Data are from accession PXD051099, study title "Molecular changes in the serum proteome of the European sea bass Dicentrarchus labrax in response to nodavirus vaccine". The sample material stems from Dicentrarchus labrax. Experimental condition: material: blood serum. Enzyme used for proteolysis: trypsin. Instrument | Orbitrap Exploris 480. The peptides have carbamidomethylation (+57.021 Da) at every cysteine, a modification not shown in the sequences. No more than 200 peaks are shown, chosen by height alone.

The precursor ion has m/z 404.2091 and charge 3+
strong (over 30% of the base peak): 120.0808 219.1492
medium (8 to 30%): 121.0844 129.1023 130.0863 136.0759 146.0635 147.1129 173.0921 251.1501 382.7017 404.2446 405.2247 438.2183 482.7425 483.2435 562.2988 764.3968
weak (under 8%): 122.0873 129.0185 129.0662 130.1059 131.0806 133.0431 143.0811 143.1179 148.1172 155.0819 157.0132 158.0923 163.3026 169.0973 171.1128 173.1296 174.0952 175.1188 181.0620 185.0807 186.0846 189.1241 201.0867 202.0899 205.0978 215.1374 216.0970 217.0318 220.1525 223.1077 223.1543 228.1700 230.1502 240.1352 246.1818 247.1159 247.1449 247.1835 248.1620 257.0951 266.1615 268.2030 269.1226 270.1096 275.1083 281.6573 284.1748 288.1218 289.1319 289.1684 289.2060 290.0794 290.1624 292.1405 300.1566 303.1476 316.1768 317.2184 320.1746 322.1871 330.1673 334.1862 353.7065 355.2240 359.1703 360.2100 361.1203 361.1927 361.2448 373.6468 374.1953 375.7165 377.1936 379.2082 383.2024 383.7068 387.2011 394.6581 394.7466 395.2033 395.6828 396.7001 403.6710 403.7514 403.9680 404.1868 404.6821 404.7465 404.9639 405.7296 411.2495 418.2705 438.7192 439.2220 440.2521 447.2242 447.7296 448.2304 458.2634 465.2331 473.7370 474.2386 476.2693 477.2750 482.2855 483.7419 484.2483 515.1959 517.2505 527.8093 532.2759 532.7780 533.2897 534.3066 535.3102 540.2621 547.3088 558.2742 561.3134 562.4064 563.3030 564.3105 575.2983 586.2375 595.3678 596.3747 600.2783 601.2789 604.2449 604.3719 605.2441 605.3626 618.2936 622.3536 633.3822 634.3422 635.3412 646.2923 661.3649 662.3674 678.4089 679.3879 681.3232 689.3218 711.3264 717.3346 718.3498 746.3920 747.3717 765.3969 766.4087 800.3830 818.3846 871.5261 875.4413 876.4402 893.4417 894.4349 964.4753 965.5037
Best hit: FVAECKDLTK
Assignment confidence: confident, 99%
Theoretical neutral mass: 1209.6064 Da; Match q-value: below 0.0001; From protein: Apolipoprotein Ba (apoba, A0A8C4DSJ0); Protein positions: 4322-4331; Neutral mass: 1209.605 Da
Peak annotations:
- 120.0808: immonium F
- 121.0844: immonium F 13C
- 122.0873: immonium F 13C2
- 129.1023: y1-H2O
- 130.0863: y1-NH3
- 130.1059: y1-H2O 13C
- 133.0431: immonium C(cam)
- 143.1179: internal VA-CO
- 147.1129: y1
- 148.1172: y1 13C
- 171.1128: internal VA
- 173.0921: internal AE-CO
- 174.0952: internal AE-CO 13C
- 201.0867: internal AE
- 202.0899: internal AE 13C
- 215.1374: internal LT
- 219.1492: a2
- 220.1525: a2 13C
- 230.1502: y2-H2O
- 247.1449: b2
- 248.1620: y2
- 289.1319: internal CK
- 290.0794: internal EC
- 300.1566: internal VAE
- 330.1673: internal DLT
- 359.1703: b6-H2O++
- 361.1203: internal AEC
- 361.2448: y3
- 382.7017: y6++
- 383.2024: y6++ 13C
- 383.7068: y6++ 13C2
- 438.2183: y7-H2O++
- 438.7192: y7-H2O++ 13C
- 439.2220: y7-H2O++ 13C2
- 447.2242: b4
- 448.2304: b4 13C
- 458.2634: y4-H2O
- 473.7370: y8-H2O++
- 476.2693: y4
- 477.2750: y4 13C
- 482.7425: y8++
- 483.2435: y8++ 13C
- 483.7419: y8++ 13C2
- 484.2483: y8++ 13C3
- 532.2759: y9++
- 532.7780: y9++ 13C
- 604.3719: y5
- 717.3346: b6-H2O
- 746.3920: y6-H2O
- 747.3717: y6-NH3
- 764.3968: y6
- 765.3969: y6 13C
- 893.4417: y7
- 964.4753: y8